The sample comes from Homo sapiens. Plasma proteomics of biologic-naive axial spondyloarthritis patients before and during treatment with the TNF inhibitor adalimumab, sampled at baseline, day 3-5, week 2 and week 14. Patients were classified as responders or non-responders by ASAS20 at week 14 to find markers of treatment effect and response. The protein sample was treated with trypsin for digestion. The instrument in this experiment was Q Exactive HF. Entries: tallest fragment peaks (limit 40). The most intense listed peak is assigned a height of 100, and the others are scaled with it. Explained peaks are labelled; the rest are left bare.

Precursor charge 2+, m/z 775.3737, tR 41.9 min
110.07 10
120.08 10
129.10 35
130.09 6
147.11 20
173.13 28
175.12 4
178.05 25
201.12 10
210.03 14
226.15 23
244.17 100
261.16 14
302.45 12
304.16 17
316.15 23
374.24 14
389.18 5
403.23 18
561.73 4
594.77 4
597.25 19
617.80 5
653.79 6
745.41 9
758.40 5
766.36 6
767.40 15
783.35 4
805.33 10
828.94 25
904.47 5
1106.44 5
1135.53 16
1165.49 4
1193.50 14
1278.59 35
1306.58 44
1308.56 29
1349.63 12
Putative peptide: unknown
Precursor neutral mass: 1548.733 Da